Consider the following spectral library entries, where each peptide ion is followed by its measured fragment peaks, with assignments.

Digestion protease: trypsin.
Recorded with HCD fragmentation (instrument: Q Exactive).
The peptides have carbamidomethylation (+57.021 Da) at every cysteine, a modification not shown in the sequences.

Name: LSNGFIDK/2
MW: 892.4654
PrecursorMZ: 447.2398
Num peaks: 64
101.071 43
110.072 128
120.081 206 Imm-F
125.107 71
128.107 51
129.102 136 y1-H2O
130.086 142 y1-NH3
136.076 79
147.113 239 y1
149.024 210
155.118 117
160.043 49
172.072 60 int. NG
173.129 575 a2
175.119 82
178.053 372
179.037 135
183.113 53 b2-H2O
185.166 60
200.140 116
201.124 234 b2
202.082 52 int. SN
205.098 72 int. GF
210.025 166
211.009 75
235.120 77
244.131 58 y2-H2O
247.111 147
259.104 122 int. SNG
262.140 402 y2
303.410 45
319.141 390 int. NGF
337.996 42
342.964 46
343.140 47
359.029 41
361.027 221
361.151 108
371.135 48
375.224 343 y3
378.177 113
388.162 51
389.145 81
406.172 172 int. SNGF
429.989 94
432.224 56 int. NGFI
433.211 39 int. GFID
434.218 53
491.262 53 a5
519.258 58 b5
522.294 95 y4
579.314 293 y5
634.281 49
658.325 60
665.367 67
676.325 134 y6-NH3
681.317 51
693.357 507 y6
715.335 207
745.352 85
762.374 95 y7-H2O
763.368 189 y7-NH3
780.390 999 y7
790.375 49
Probability correct: 0.99

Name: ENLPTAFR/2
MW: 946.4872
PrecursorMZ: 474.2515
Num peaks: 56
102.055 55 a1
110.071 36
120.081 188 Imm-F
129.102 81
130.086 52
142.123 26
147.113 67
164.270 17
171.112 31 int. PT-CO
175.120 113 y1
178.053 83
181.062 25
182.129 81
183.113 37
185.166 30
189.160 36
199.072 54
199.108 26 int. PT
200.139 31 int. NL-CO
209.055 49
210.024 27
210.126 33
216.098 51 a2
223.108 18
226.082 279 b2-H2O
226.119 21
227.066 35 b2-NH3
228.136 25 int. NL
237.885 18
244.093 361 b2
262.141 65
292.863 17
294.146 32
296.166 182 y5^2
296.927 21
300.473 18
303.071 25
305.162 26 y2-NH3
311.172 44
322.187 58 y2
339.166 25 b3-H2O
357.184 39
393.224 78 y3
494.273 259 y4
533.293 20
547.296 23
573.311 55 y5-H2O
574.304 55 y5-NH3
586.320 21
589.333 25
591.325 999 y5
697.428 21
704.409 130 y6
705.399 26
736.409 23
737.411 42
Probability correct: 0.99

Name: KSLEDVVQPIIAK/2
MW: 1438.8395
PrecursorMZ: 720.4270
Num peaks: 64
101.072 72 Imm-Q
101.108 97 a1
120.081 144
129.102 999 y1-H2O
130.086 231 y1-NH3
136.076 817
147.113 400 y1
173.129 185
178.054 105
183.149 312 int. PI-CO
187.108 128
189.087 181
198.124 102 b2-H2O
200.140 91 y2-H2O
201.123 148 y2-NH3
210.026 169
211.144 131 int. PI
215.139 81
216.135 105 b2
217.082 213
218.150 614 y2
228.135 92 int. VQ
235.144 797
263.139 225
294.183 112
324.230 99 int. PII
330.166 73 int. SLE
331.234 329 y3
378.166 412
386.216 72 b7^2
388.258 101
450.247 206 b8^2
498.772 249 b9^2
517.299 79
541.374 620 y5
544.260 72
570.809 83
573.292 164 b5
604.331 260
651.420 90
652.401 199 y6-NH3
669.428 134 y6
672.359 241 b6
711.423 96 precursor-H2O^2
711.922 119 precursor-NH3^2
717.420 90
768.498 283 y7
771.427 286 b7
804.449 255
867.569 163 y8
881.477 77 b8-H2O
882.457 121 b8-NH3
897.449 74
899.483 850 b8
964.472 449
982.590 334 y9
1063.544 153
1109.621 336 b10
1111.632 280 y10
1178.573 500
1222.709 120 b11
1224.717 193 y11
1293.738 101 b12
1311.750 293 y12
Probability correct: 0.99